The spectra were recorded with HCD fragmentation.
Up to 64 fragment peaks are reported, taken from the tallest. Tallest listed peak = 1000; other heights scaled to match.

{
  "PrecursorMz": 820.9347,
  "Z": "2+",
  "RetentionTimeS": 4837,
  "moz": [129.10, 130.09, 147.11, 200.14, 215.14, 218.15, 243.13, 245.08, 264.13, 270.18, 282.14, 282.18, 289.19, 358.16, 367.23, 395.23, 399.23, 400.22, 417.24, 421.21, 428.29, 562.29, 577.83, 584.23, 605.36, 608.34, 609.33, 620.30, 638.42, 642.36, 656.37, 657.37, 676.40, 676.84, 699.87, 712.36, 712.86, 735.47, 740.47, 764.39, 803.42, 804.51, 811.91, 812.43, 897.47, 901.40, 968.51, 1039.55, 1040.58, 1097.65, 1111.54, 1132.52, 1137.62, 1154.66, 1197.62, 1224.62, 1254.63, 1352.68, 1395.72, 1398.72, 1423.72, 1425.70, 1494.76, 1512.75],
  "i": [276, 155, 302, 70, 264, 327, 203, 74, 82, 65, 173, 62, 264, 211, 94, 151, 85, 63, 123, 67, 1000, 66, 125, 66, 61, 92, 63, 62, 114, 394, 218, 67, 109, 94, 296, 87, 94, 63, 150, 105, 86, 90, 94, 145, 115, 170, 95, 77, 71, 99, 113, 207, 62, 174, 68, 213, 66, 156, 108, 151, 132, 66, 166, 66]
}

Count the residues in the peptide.
Residues: 16.

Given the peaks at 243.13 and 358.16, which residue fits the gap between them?
Measured gap 115.03 versus residue mass 115.03: a match to aspartate (D).

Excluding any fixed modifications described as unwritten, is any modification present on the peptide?
No, nothing to report.

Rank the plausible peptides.
LEDEGGSGRPLLQAAK, confident

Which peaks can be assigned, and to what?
[(147.11, "y(1)"), (218.15, "y(2)"), (289.19, "y(3)"), (417.24, "y(4)"), (740.47, "y(7)"), (1097.65, "y(11)"), (1154.66, "y(12)"), (577.83, "y(12)(2+)"), (642.36, "y(13)(2+)"), (1398.72, "y(14)"), (699.87, "y(14)(2+)"), (764.39, "y(15)(2+)"), (243.13, "b(2)"), (358.16, "b(3)"), (901.40, "b(9)"), (1111.54, "b(11)"), (1224.62, "b(12)"), (1352.68, "b(13)"), (676.84, "b(13)(2+)"), (1423.72, "b(14)"), (712.36, "b(14)(2+)"), (1494.76, "b(15)"), (129.10, "y(1)-18"), (130.09, "y(1)-17"), (200.14, "y(2)-18"), (400.22, "y(4)-17"), (1137.62, "y(12)-17"), (215.14, "a(2)"), (1395.72, "a(14)"), (811.91, "p-18(2+)"), (812.43, "p-17(2+)"), (245.08, "internal ED"), (712.86, "b(14)(2+) M+1")]

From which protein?
Talin-1 (TLN1, Q9Y490), residues 598 to 613.

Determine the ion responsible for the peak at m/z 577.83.
The signal at m/z 577.83 is annotated y(12)(2+): the last 12 residues (GGSGRPLLQAAK), charge 2+.

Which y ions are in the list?
y1, y2, y3, y4, y7, y11, y12, y13, y14 and y15.